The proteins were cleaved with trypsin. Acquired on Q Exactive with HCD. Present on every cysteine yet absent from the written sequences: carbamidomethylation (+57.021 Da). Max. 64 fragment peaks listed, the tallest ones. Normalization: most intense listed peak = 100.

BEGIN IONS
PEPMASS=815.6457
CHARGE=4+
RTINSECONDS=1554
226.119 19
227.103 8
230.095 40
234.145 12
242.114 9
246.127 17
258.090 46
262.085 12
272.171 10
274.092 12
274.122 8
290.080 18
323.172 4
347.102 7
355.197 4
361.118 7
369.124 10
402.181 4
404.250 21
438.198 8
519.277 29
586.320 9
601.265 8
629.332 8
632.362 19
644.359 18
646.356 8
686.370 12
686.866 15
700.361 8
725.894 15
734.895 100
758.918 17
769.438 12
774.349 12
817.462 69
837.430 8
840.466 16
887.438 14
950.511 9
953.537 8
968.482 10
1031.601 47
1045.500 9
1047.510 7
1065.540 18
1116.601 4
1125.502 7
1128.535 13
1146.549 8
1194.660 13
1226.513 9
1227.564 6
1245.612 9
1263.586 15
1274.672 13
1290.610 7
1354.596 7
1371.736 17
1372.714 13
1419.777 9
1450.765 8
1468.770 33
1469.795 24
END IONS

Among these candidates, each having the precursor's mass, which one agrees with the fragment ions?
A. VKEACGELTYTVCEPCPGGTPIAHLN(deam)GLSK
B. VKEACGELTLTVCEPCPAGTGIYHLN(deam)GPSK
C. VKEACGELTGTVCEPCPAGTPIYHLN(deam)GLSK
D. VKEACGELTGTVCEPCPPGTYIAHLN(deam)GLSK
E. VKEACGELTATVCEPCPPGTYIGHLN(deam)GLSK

Option D: VKEACGELTGTVCEPCPPGTYIAHLN(deam)GLSK.

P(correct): 98%
Peak identities: y2 = 234.145 | internal-CGE = 347.102 | internal-EAC = 361.118 | y4 = 404.250 | y5 = 519.277 | y12-NH3++ = 629.332 | y6 = 632.362 | y13++ = 686.370 | y13++ isotope = 686.866 | y14-H2O++ = 725.894 | y14++ = 734.895 | b7 = 774.349 | y8 = 840.466 | b8 = 887.438 | y9 = 953.537 | b10 = 1045.500 | y10 = 1116.601 | b11-H2O = 1128.535 | b11 = 1146.549 | b12 = 1245.612 | y12 = 1274.672 | y13 = 1371.736 | y14-H2O = 1450.765 | y14 = 1468.770